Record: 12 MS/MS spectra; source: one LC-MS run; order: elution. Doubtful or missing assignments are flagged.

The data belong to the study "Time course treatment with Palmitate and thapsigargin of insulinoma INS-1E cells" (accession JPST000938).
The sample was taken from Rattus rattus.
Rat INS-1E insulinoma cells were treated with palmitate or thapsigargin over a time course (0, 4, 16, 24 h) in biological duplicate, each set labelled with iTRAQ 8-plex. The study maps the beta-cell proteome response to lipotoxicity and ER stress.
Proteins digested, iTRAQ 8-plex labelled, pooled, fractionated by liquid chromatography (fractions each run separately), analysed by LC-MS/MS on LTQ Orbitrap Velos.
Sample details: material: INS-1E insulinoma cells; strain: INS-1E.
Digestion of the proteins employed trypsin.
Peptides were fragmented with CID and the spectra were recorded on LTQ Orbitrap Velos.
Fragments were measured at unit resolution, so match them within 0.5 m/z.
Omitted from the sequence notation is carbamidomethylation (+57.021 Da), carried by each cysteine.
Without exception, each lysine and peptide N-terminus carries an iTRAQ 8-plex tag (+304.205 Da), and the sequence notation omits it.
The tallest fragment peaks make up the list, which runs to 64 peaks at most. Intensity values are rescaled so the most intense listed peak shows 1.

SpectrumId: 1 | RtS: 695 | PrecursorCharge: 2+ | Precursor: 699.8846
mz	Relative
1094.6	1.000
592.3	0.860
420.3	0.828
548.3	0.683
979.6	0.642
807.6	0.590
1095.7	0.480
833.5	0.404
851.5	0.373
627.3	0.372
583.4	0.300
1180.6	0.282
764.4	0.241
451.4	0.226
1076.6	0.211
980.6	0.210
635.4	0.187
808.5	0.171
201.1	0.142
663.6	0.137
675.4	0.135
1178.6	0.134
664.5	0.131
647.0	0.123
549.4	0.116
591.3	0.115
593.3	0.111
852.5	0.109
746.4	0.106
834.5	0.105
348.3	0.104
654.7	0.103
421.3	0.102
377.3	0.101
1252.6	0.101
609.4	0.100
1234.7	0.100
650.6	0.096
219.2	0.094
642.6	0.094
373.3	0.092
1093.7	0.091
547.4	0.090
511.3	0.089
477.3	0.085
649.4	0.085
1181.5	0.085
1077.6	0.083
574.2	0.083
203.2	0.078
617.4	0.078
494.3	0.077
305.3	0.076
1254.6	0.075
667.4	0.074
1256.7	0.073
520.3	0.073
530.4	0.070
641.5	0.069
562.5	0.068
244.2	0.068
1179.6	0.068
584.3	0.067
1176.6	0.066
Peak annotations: 451.4 (y1 +K) | 548.3 (y2 +P) | 635.4 (y3 +S) | 807.6 (y5 +TA) | 979.6 (y7 +GD) | 420.3 (b1 +N(deam)) | 477.3 (b2 +G) | 592.3 (b3 +D) | 764.4 (b5 +TA) | 851.5 (b6 +S) | 530.4 (y2-18) | 617.4 (y3-18) | 574.2 (b3-18) | 675.4 (b4-18) | 746.4 (b5-18) | 833.5 (b6-18) | 421.3 (b1 M+1) | 549.4 (y2 M+1) | 593.3 (b3 M+1) | 808.5 (y5 M+1) | 834.5 (b6-18 M+1) | 852.5 (b6 M+1) | 980.6 (y7 M+1)
What it could be:
1. N(deam)GDTASPK - 99%
PTMs: deamidation on N1
Monoisotopic mass: 1397.7612 Da
Explained intensity: 53%

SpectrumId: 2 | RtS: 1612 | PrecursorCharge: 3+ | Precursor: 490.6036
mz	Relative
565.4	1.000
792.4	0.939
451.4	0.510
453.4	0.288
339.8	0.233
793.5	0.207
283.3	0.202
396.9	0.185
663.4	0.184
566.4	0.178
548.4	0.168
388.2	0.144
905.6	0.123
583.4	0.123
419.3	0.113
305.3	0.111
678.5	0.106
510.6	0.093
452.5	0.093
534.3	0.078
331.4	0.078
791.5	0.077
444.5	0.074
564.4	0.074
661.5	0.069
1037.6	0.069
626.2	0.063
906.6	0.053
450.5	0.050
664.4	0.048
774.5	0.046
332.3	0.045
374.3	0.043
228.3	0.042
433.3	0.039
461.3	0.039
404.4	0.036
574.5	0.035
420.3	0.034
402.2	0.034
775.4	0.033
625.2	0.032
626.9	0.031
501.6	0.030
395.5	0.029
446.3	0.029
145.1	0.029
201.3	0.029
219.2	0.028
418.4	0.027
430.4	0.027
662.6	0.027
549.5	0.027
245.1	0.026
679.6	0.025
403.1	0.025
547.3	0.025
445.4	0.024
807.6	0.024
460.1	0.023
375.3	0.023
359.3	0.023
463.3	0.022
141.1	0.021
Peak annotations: 451.4 (y1 +K) | 565.4 (y2 +N) | 283.3 (y2^2) | 678.5 (y3 +L) | 339.8 (y3^2) | 807.6 (y4 +E) | 404.4 (y4^2) | 419.3 (b1 +N) | 534.3 (b2 +D) | 663.4 (b3 +E) | 792.4 (b4 +E) | 396.9 (b4^2) | 905.6 (b5 +L) | 453.4 (b5^2) | 510.6 (b6^2 +N) | 433.3 (y1-18) | 548.4 (y2-17) | 661.5 (y3-17) | 420.3 (b1 M+1) | 452.5 (y1 M+1) | 549.5 (y2-17 M+1) | 566.4 (y2 M+1) | 662.6 (y3-17 M+1) | 664.4 (b3 M+1) | 679.6 (y3 M+1) | 793.5 (b4 M+1) | 906.6 (b5 M+1)
What it could be:
1. NDEELNK - 90%
PTMs: only the fixed ones
Monoisotopic mass: 1468.7983 Da
Explained intensity: 75%

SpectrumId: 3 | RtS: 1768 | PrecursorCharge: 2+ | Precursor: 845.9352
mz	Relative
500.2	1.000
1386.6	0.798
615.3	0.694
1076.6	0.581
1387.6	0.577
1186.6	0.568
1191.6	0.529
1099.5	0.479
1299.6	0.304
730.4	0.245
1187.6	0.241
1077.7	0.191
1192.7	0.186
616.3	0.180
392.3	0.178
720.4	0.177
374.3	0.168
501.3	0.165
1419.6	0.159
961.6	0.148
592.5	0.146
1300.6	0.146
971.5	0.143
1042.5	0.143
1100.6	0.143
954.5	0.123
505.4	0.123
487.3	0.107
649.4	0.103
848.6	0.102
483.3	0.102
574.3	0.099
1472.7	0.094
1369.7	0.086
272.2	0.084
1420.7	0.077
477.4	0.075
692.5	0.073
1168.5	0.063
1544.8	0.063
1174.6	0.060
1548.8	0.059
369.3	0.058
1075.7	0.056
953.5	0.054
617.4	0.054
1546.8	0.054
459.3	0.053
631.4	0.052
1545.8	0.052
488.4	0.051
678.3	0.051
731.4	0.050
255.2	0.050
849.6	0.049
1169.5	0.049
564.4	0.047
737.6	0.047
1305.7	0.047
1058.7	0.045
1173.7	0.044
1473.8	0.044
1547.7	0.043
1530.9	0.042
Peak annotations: 272.2 (y2 +PR) | 500.2 (y4 +NN) | 615.3 (y5 +D) | 730.4 (y6 +D) | 971.5 (y8 +QI) | 1042.5 (y9 +A) | 1099.5 (y10 +G) | 1186.6 (y11 +S) | 1299.6 (y12 +L) | 392.3 (b1 +S) | 505.4 (b2 +L) | 592.5 (b3 +S) | 649.4 (b4 +G) | 720.4 (b5 +A) | 848.6 (b6 +Q) | 961.6 (b7 +I) | 1076.6 (b8 +D) | 1191.6 (b9 +D) | 1305.7 (b10 +N) | 1419.6 (b11 +N) | 255.2 (y2-17) | 369.3 (y3-17) | 483.3 (y4-17) | 953.5 (y8-18) | 954.5 (y8-17) | 1168.5 (y11-18) | 487.3 (b2-18) | 574.3 (b3-18) | 631.4 (b4-18) | 1058.7 (b8-18) | 1173.7 (b9-18) | 1174.6 (b9-17) | 477.4 (a2) | 564.4 (a3) | 692.5 (a5) | 501.3 (y4 M+1) | 616.3 (y5 M+1) | 731.4 (y6 M+1) | 849.6 (b6 M+1) | 1077.7 (b8 M+1) | 1100.6 (y10 M+1) | 1187.6 (y11 M+1) | 1192.7 (b9 M+1) | 1300.6 (y12 M+1) | 1420.7 (b11 M+1)
What it could be:
1. SLSGAQIDDNNPR - 99%
PTMs: only the fixed ones
Monoisotopic mass: 1689.8589 Da
Explained intensity: 78%
Peptide ends: one end was not made by the enzyme

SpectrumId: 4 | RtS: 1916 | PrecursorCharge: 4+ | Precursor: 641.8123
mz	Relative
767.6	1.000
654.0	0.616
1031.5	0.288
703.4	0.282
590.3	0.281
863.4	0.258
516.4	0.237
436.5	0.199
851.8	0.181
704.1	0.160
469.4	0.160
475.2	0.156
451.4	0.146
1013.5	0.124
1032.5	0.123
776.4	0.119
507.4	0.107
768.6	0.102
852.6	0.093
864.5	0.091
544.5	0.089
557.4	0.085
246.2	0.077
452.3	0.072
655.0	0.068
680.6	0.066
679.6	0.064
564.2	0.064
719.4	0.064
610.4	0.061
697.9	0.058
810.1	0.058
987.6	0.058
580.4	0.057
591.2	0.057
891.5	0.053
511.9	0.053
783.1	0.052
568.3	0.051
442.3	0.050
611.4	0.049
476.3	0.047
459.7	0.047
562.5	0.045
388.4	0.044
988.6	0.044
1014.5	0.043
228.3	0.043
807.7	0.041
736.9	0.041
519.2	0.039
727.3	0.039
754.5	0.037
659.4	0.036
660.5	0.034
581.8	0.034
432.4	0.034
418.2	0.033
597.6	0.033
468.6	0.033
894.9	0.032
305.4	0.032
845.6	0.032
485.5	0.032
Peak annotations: 246.2 (y2 +AR) | 418.2 (y4 +GD) | 475.2 (y5 +G) | 590.3 (y6 +N(deam)) | 719.4 (y7 +E) | 776.4 (y8 +G) | 863.4 (y9 +S) | 432.4 (y9^2) | 1031.5 (y11 +PA) | 516.4 (y11^2) | 580.4 (y12^2 +Q) | 727.3 (b3 +M(ox)DC) | 654.0 (b5^2 +FK) | 703.4 (b6^2 +V) | 767.6 (b7^2 +Q) | 851.8 (b9^2 +PA) | 1013.5 (y11-18) | 507.4 (y11-18^2) | 476.3 (y5 M+1) | 591.2 (y6 M+1) | 864.5 (y9 M+1) | 1032.5 (y11 M+1)
What it could be:
1. M(ox)DCFKVQPASGEN(deam)GGDAR - 98%
PTMs: oxidation on M1 and deamidation on N13
Monoisotopic mass: 2563.2256 Da
Explained intensity: 62%

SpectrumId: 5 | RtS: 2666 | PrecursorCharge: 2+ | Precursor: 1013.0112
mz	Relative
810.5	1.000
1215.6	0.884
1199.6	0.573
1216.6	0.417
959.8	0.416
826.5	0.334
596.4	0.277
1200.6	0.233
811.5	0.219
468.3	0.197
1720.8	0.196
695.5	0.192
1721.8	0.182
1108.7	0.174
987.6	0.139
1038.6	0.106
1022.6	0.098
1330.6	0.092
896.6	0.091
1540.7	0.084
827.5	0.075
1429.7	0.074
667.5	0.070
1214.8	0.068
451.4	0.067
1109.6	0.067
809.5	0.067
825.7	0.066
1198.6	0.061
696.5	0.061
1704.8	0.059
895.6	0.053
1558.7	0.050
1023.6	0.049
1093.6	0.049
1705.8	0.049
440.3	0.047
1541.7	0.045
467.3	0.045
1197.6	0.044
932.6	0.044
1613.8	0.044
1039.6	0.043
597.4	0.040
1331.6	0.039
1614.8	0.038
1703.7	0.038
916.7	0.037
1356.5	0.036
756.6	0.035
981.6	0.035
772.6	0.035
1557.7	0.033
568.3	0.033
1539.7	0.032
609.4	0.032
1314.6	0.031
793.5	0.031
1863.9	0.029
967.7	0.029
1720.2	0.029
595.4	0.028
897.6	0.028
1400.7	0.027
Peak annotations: 451.4 (y1 +K) | 609.4 (y3 +SA) | 756.6 (y4 +F) | 916.7 (y5 +C) | 987.6 (y6 +A) | 1215.6 (y8 +P(ox)D) | 1330.6 (y9 +D) | 1429.7 (y10 +V) | 468.3 (b1 +Y) | 596.4 (b2 +Q) | 695.5 (b3 +V) | 810.5 (b4 +D) | 1038.6 (b6 +P(ox)D) | 1197.6 (y8-18) | 1198.6 (y8-17) | 1539.7 (y11-18) | 1540.7 (y11-17) | 793.5 (b4-17) | 440.3 (a1) | 568.3 (a2) | 667.5 (a3) | 895.6 (a5) | 597.4 (b2 M+1) | 696.5 (b3 M+1) | 811.5 (b4 M+1) | 1039.6 (b6 M+1) | 1216.6 (y8 M+1) | 1331.6 (y9 M+1) | 1541.7 (y11-17 M+1)
What it could be:
1. YQVDP(ox)DACFSAK - 75%

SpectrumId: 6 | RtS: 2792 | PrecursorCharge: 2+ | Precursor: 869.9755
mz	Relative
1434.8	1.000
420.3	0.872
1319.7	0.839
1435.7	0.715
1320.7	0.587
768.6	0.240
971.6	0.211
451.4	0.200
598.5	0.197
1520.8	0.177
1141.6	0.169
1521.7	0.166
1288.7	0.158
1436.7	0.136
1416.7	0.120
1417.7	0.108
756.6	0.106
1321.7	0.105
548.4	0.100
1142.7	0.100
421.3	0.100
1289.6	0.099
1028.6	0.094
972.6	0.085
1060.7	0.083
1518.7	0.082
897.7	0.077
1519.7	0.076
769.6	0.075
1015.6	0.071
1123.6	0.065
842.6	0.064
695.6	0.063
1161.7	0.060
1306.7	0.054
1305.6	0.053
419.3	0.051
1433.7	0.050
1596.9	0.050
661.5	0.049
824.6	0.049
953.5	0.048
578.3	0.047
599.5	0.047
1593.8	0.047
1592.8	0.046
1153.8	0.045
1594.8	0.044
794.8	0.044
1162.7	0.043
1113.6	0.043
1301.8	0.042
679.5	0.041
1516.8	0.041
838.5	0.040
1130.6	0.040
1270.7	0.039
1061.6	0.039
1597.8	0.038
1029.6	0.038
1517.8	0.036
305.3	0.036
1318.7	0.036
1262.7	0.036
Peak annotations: 451.4 (y1 +K) | 598.5 (y2 +F) | 768.6 (y4 +GI) | 897.7 (y5 +E) | 1060.7 (y6 +Y) | 1161.7 (y7 +T) | 1262.7 (y8 +T) | 1319.7 (y9 +G) | 420.3 (b1 +N(deam)) | 578.3 (b3 +GT) | 679.5 (b4 +T) | 842.6 (b5 +Y) | 971.6 (b6 +E) | 1028.6 (b7 +G) | 1141.6 (b8 +I) | 1288.7 (b9 +F) | 1301.8 (y9-18) | 661.5 (b4-18) | 824.6 (b5-18) | 953.5 (b6-18) | 1123.6 (b8-18) | 1270.7 (b9-18) | 1113.6 (a8) | 421.3 (b1 M+1) | 599.5 (y2 M+1) | 769.6 (y4 M+1) | 972.6 (b6 M+1) | 1029.6 (b7 M+1) | 1061.6 (y6 M+1) | 1142.7 (b8 M+1) | 1162.7 (y7 M+1) | 1289.6 (b9 M+1) | 1320.7 (y9 M+1)
What it could be:
1. N(deam)GTTYEGIFK - 98%
PTMs: deamidation on N1
Monoisotopic mass: 1737.9399 Da
Explained intensity: 57%

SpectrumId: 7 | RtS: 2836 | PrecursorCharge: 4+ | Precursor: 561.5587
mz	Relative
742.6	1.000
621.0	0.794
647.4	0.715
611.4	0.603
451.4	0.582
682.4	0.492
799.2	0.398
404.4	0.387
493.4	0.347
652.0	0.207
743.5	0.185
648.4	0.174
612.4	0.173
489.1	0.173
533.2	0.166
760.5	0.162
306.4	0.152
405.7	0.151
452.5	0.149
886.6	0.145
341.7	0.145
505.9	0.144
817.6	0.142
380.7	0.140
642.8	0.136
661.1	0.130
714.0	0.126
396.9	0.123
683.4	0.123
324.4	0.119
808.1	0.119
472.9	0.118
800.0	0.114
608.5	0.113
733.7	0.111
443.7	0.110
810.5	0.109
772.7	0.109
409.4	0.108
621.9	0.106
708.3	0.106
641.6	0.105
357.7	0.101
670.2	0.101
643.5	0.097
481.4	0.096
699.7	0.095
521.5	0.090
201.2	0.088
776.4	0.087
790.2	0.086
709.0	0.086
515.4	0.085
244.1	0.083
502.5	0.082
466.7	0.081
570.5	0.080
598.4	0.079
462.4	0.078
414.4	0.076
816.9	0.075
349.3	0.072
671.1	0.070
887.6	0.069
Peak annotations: 451.4 (y1 +K) | 611.4 (y2 +C) | 306.4 (y2^2) | 682.4 (y3 +A) | 341.7 (y3^2) | 810.5 (y4 +Q) | 462.4 (y5^2 +L) | 505.9 (y6^2 +S) | 570.5 (y7^2 +E) | 621.0 (y8^2 +T) | 714.0 (y10^2 +SV) | 742.6 (y11^2 +G) | 799.2 (y12^2 +I) | 404.4 (b1 +V) | 647.4 (b3 +N(deam)Q) | 760.5 (b4 +I) | 817.6 (b5 +G) | 502.5 (b7^2 +SV) | 661.1 (b10^2 +TES) | 816.9 (b13^2 +LQA) | 493.4 (b7-18^2) | 608.5 (b9-18^2) | 652.0 (b10-18^2) | 772.7 (b12-18^2) | 808.1 (b13-18^2) | 452.5 (y1 M+1) | 612.4 (y2 M+1) | 648.4 (b3 M+1) | 683.4 (y3 M+1)
What it could be:
1. VN(deam)QIGSVTESLQACK - 60%
2. VN(deam)QIGSVTESIQACK - 20%
3. VNQ(deam)IGSVTESLQACK - 15%

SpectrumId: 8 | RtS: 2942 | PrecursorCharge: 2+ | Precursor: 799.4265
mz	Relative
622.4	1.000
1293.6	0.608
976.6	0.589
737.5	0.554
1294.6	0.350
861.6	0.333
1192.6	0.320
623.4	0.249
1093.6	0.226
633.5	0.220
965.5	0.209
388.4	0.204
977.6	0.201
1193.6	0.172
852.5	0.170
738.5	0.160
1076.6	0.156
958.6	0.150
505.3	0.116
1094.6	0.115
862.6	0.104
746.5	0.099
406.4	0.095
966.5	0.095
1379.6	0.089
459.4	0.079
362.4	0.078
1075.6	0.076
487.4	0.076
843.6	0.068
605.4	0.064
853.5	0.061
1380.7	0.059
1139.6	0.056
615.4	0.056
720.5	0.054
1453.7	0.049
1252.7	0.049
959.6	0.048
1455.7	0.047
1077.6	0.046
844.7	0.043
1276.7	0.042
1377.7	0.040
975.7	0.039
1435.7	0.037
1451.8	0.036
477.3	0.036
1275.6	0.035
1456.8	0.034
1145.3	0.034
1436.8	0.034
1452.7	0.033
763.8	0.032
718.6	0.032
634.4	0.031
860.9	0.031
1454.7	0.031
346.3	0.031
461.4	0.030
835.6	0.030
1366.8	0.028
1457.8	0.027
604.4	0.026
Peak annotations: 346.3 (y3 +NGR) | 459.4 (y4 +L) | 622.4 (y5 +Y) | 737.5 (y6 +D) | 852.5 (y7 +D) | 965.5 (y8 +L) | 1093.6 (y9 +Q) | 1192.6 (y10 +V) | 406.4 (b1 +T) | 505.3 (b2 +V) | 633.5 (b3 +Q) | 746.5 (b4 +L) | 861.6 (b5 +D) | 976.6 (b6 +D) | 1139.6 (b7 +Y) | 1252.7 (b8 +L) | 1366.8 (b9 +N) | 604.4 (y5-18) | 1075.6 (y9-18) | 1076.6 (y9-17) | 487.4 (b2-18) | 615.4 (b3-18) | 843.6 (b5-18) | 958.6 (b6-18) | 477.3 (a2) | 718.6 (a4) | 623.4 (y5 M+1) | 634.4 (b3 M+1) | 738.5 (y6 M+1) | 853.5 (y7 M+1) | 862.6 (b5 M+1) | 966.5 (y8 M+1) | 977.6 (b6 M+1) | 1077.6 (y9-17 M+1) | 1094.6 (y9 M+1) | 1193.6 (y10 M+1)
What it could be:
1. TVQLDDYLNGR - 99%
PTMs: only the fixed ones
Monoisotopic mass: 1596.8414 Da
Explained intensity: 73%
Peptide ends: one end was not made by the enzyme

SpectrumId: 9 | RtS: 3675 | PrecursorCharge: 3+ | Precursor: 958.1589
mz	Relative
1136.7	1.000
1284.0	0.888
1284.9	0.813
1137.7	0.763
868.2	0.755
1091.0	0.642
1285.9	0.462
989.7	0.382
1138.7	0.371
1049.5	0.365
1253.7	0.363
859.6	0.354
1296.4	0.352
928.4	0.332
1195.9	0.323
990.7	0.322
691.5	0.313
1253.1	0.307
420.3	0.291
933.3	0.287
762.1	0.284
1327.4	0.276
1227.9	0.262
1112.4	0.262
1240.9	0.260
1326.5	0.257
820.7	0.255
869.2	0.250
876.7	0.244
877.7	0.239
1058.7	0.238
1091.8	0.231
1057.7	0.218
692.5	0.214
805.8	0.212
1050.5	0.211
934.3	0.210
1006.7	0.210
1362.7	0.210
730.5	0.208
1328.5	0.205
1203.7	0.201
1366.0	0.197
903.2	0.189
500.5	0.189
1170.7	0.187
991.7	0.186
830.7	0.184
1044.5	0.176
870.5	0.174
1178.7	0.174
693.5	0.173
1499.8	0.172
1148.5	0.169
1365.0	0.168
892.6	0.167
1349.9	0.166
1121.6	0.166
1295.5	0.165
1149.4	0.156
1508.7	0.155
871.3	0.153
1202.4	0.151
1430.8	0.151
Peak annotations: 892.6 (y7) | 989.7 (y8 +P) | 1136.7 (y9 +F) | 1508.7 (y12 +CPD) | 1091.0 (y18^2) | 1148.5 (y19^2 +D) | 691.5 (b4) | 1006.7 (b7 +SLD) | 1362.7 (b10 +RAE) | 762.1 (b11^2 +C) | 868.2 (b13^2 +PD) | 1137.7 (y9 M+1)
What it could be:
1. SLADSLDRAECPDFPYLNTLLR isolated at M+2 - 65%
2. SLADSLDRAECPDFPYLN(deam)TLLR isolated at M+1 - 10%

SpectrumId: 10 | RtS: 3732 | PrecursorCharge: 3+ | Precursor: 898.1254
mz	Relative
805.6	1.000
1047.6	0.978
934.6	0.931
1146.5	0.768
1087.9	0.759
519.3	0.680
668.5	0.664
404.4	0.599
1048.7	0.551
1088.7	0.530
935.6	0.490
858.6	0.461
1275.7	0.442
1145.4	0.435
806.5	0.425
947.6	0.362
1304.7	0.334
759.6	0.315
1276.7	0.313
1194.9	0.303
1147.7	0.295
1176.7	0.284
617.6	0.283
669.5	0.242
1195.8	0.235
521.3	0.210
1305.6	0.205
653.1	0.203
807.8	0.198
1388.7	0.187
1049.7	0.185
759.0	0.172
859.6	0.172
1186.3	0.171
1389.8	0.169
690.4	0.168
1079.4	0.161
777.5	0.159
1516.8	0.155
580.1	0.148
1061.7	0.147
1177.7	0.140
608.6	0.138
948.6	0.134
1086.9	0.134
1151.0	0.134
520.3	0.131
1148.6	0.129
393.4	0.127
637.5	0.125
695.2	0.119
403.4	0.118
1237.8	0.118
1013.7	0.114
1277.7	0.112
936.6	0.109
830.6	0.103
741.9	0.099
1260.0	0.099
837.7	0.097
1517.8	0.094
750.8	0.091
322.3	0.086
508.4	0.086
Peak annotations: 322.3 (y2 +FR) | 393.4 (y3 +A) | 521.3 (y4 +Q) | 668.5 (y5 +F) | 805.6 (y6 +H) | 403.4 (y6^2) | 934.6 (y7 +E) | 1047.6 (y8 +L) | 1146.5 (y9 +V) | 1275.7 (y10 +E) | 1388.7 (y11 +L) | 695.2 (y11^2) | 1516.8 (y13 +GA) | 759.0 (y13^2) | 1087.9 (y20^2) | 1145.4 (y21^2 +N(deam)) | 404.4 (b1 +V) | 519.3 (b2 +N(deam)) | 690.4 (b4 +GN) | 777.5 (b5 +S) | 947.6 (b7 +VA) | 1061.7 (b8 +N) | 1176.7 (b9 +D) | 1304.7 (b11 +GA) | 653.1 (b11^2) | 1086.9 (b18^2) | 1151.0 (b19^2 +Q) | 1186.3 (b20^2 +A) | 1260.0 (b21^2 +F) | 858.6 (b6-18) | 520.3 (b2 M+1) | 669.5 (y5 M+1) | 806.5 (y6 M+1) | 859.6 (b6-18 M+1) | 935.6 (y7 M+1) | 948.6 (b7 M+1) | 1048.7 (y8 M+1) | 1147.7 (y9 M+1) | 1177.7 (b9 M+1) | 1276.7 (y10 M+1) | 1305.6 (b11 M+1) | 1389.8 (y11 M+1) | 1517.8 (y13 M+1)
What it could be:
1. VN(deam)GNSVANDGALEVLEHFQAFR - 90%
2. VNGN(deam)SVANDGALEVLEHFQAFR - 5%
PTMs: deamidation on N2
Monoisotopic mass: 2691.3559 Da
Explained intensity: 80%

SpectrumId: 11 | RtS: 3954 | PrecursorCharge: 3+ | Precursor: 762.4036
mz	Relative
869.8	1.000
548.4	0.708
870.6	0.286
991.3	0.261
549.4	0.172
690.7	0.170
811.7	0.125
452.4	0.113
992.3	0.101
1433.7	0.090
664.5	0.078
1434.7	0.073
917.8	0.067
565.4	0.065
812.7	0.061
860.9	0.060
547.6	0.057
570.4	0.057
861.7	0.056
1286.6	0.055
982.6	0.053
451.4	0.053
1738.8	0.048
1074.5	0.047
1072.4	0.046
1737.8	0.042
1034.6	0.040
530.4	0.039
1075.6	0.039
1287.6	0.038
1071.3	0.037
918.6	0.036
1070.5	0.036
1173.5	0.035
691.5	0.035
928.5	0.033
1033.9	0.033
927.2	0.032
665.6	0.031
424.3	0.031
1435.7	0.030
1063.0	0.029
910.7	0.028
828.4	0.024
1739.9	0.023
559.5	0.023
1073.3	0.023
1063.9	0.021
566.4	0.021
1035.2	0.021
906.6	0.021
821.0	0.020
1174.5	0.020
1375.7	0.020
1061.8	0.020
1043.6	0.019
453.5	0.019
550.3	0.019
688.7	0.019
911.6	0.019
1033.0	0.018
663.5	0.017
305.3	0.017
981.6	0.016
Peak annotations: 451.4 (y1 +K) | 548.4 (y2 +P) | 663.5 (y3 +D) | 906.6 (y5 +EN) | 1043.6 (y6 +D(na)) | 1375.7 (y9 +ANF) | 917.8 (y13^2) | 452.4 (b1 +F) | 565.4 (b2 +L) | 664.5 (b3 +V) | 910.7 (b5 +FV) | 690.7 (b9^2) | 1737.8 (b12 +END) | 869.8 (b12^2) | 530.4 (y2-18) | 424.3 (a1) | 453.5 (b1 M+1) | 549.4 (y2 M+1) | 566.4 (b2 M+1) | 665.6 (b3 M+1) | 911.6 (b5 M+1) | 1738.8 (b12 M+1)
What it could be:
1. FLVFVANFDENDPK plus a sodium ion in place of a proton (+21.982 Da), site not determined - 90%

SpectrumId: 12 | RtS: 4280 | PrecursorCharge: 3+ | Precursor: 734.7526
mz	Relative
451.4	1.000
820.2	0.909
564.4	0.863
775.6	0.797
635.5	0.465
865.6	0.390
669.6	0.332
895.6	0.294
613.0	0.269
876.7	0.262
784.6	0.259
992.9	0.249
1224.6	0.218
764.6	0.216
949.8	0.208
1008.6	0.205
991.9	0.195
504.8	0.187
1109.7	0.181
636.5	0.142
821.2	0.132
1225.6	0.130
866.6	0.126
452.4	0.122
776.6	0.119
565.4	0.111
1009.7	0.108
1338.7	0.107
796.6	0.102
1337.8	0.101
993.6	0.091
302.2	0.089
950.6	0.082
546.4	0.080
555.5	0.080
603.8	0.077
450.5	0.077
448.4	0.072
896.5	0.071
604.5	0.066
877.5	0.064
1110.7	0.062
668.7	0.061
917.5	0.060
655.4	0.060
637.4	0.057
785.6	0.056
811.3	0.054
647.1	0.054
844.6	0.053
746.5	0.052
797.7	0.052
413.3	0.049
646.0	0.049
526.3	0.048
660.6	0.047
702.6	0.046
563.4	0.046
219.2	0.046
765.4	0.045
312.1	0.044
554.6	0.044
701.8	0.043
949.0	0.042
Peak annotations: 451.4 (y1 +K) | 564.4 (y2 +I) | 635.5 (y3 +A) | 764.6 (y4 +E) | 865.6 (y5 +T) | 796.6 (b4) | 895.6 (b5 +V) | 1008.6 (b6 +L) | 504.8 (b6^2) | 1109.7 (b7 +T) | 555.5 (b7^2) | 1224.6 (b8 +D) | 613.0 (b8^2) | 1337.8 (b9 +I) | 669.6 (b9^2) | 784.6 (b11^2 +TE) | 820.2 (b12^2 +A) | 876.7 (b13^2 +I) | 746.5 (y4-18) | 775.6 (b11-18^2) | 546.4 (y2-18 or b7-18^2) | 452.4 (y1 M+1) | 565.4 (y2 M+1) | 636.5 (y3 M+1) | 765.4 (y4 M+1) | 797.7 (b4 M+1) | 866.6 (y5 M+1) | 896.5 (b5 M+1) | 1009.7 (b6 M+1) | 1110.7 (b7 M+1) | 1225.6 (b8 M+1)
What it could be:
1. SFEQVLTDITEAIK - 99%
PTMs: only the fixed ones
Monoisotopic mass: 2201.2405 Da
Explained intensity: 76%
Peptide ends: one end was not made by the enzyme